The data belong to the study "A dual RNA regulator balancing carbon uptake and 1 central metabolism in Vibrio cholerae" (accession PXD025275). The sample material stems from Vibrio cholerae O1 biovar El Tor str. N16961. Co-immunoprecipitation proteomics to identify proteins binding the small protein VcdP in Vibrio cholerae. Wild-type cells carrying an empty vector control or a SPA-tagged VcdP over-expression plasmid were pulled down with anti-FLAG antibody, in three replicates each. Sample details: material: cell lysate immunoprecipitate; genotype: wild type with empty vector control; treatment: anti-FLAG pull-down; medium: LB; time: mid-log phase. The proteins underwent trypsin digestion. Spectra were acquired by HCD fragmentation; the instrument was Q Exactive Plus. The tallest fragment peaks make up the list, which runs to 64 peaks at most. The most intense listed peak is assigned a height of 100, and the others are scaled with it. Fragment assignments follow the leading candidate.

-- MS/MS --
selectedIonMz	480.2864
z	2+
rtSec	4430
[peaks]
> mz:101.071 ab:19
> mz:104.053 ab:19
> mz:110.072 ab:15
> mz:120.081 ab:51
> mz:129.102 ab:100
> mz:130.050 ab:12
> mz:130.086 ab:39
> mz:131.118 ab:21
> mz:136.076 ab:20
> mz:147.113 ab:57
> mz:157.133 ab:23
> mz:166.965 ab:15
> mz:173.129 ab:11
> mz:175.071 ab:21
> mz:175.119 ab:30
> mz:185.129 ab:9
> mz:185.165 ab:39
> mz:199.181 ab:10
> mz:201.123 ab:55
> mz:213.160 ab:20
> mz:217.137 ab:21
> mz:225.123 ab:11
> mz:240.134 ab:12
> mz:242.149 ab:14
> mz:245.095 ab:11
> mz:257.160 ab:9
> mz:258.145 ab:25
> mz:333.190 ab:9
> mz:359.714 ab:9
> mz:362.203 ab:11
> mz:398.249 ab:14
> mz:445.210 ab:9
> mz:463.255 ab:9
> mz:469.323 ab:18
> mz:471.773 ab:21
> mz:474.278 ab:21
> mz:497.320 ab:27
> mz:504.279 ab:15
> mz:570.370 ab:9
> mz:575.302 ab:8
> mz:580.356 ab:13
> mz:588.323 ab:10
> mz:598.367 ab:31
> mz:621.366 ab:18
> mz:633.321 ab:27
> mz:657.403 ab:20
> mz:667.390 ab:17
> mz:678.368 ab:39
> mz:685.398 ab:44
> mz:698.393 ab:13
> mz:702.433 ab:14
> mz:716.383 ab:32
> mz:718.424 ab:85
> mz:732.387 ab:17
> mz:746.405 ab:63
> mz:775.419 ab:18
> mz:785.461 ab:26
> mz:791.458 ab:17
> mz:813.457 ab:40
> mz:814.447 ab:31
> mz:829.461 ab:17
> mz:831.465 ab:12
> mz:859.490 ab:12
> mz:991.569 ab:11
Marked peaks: 101.071 -> imm. Q, 129.102 -> y_1-H2O, 130.086 -> y_1-NH3, 147.113 -> y_1, 257.160 -> y_2-H2O, 258.145 -> y_2-NH3, 362.203 -> y_3, 398.249 -> b_3, 463.255 -> y_4, 469.323 -> a_4, 471.773 -> precursor-NH3++, 497.320 -> b_4, 570.370 -> a_5, 580.356 -> b_5-H2O, 598.367 -> b_5, 657.403 -> a_6, 667.390 -> b_6-H2O, 685.398 -> b_6, 785.461 -> a_7, 813.457 -> b_7
Suggested sequence: RLQVTSQK
Conf.: 99%
PTMs: none
Chemical formula: C40H74N14O13
Theoretical neutral mass: 958.5560 Da
Precursor error: +2.4 ppm
Backbone bonds with an ion: 5 of 7
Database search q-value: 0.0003
Protein's organism: Vibrio cholerae
Measured neutral mass: 958.558 Da